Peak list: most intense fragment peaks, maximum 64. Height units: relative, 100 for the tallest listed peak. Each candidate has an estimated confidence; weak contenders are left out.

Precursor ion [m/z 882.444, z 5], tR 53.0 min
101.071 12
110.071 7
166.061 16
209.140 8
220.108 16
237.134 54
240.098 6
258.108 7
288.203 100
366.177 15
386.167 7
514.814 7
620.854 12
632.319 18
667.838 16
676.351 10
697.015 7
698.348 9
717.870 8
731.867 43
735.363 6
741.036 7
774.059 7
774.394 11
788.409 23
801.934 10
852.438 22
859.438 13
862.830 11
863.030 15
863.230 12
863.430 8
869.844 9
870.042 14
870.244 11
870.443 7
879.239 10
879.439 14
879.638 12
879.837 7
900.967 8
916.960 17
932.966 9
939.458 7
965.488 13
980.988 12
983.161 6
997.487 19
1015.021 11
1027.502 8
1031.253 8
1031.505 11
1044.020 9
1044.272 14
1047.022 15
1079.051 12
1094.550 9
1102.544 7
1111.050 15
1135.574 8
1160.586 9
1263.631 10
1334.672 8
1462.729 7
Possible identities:
  VHEEEIRELQAQLQEQQVQVEM(+15.99)DM(+15.99)SKPDLTAALRDIR (99%)
Formula: C184H307N55O66S2
Calculated monoisotopic mass: 4407.1799 Da
Matched intensity: 69%
Organism: Homo sapiens
Order not fixed by the main ion series: V1-H2, E4-L9, M22-D23, M24-K26, P27-D28, L29-D35, I36-R37
Fragment ions: y2 288.203, y9^2 514.814, y11^2 620.854, y14^2 801.934, y16^2 932.966, y17^2 997.487, y18^2 1047.022, y18^3 698.348, y19^2 1111.050, y19^3 741.036, y20^2 1160.586, y20^3 774.059, b2 237.134, b3 366.177, b9 1135.574, b10 1263.631, b10^2 632.319, b11 1334.672, b11^2 667.838, b12 1462.729, b12^2 731.867, b13^2 788.409, b14^2 852.438, b15^2 916.960, b16^2 980.988, b17^3 697.015, b18^2 1094.550, y16-CH4SO^2 900.967, y17-CH4SO^2 965.488, y18-CH4SO^2 1015.021, y19-CH4SO^2 1079.051, y19-NH3^2 1102.544, a2 209.140, int. QE-H2O 240.098, int. QE 258.108, int. QEQ 386.167, imm Q 101.071, imm H 110.071, y20^3 M+1 774.394

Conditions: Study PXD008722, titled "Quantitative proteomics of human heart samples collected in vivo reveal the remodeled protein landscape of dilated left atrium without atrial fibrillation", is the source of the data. The sample was prepared from Homo sapiens. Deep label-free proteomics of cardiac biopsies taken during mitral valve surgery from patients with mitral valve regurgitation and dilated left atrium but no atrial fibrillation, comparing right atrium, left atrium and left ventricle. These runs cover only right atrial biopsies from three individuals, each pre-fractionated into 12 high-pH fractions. Cleavage enzyme: trypsin. MS/MS on Q Exactive, fragmentation by HCD.